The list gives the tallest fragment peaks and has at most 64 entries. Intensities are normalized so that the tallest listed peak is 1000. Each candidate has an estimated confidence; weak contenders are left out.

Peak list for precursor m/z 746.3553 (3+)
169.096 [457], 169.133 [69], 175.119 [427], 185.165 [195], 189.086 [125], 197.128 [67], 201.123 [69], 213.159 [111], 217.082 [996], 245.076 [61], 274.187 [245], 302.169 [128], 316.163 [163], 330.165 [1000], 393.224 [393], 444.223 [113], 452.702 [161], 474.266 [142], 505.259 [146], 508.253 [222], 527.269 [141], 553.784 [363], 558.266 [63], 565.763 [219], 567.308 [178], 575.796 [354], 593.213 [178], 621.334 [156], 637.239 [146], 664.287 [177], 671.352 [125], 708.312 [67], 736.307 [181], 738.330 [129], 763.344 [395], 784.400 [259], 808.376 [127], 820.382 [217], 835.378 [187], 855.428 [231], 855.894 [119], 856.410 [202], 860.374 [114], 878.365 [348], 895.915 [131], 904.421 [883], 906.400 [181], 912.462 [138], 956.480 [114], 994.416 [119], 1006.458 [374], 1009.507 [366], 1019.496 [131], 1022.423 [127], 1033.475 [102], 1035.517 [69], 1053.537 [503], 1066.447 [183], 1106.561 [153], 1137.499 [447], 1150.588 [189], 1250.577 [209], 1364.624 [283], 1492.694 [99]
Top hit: TDLVPAFQNLMKDC[+57.0215]EAEVR as its M+1 isotope
Chance of being right: 0.90
Modifications: carbamidomethylation on C14; Chemical formula: C95H154N26O32S2; Calculated mass: 2235.0664 Da; Protein: Serine/threonine-protein phosphatase 2A 65 kDa regulatory subunit A alpha isoform (PPP2R1A, P30153); Position in protein: 281-299; Observed mass: 2236.044 Da (M+1 peak)
Fragment matches: 169.096: int. PA, 169.133: int. VP-28, 175.119: y1, 185.165: int. LV-28, 189.086: a2, 197.128: int. VP, 213.159: int. LV, 217.082: b2, 274.187: y2, 302.169: a3, 316.163: int. PAF, 330.165: b3, 444.223: int. PAFQ, 474.266: y4, 558.266: int. PAFQN, 671.352: b12-17^2, 738.330: y12-17^2, 763.344: y6, 808.376: b14-18^2, 820.382: y13^2, 855.428: b8-17, 855.894: y14^2, 878.365: y7, 895.915: y15-17^2, 904.421: y15^2, 1006.458: y8, 1137.499: y9, 1250.577: y10, 1364.624: y11, 1492.694: y12

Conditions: organism=Homo sapiens. Proteins were digested with trypsin. The data were collected using HCD fragmentation.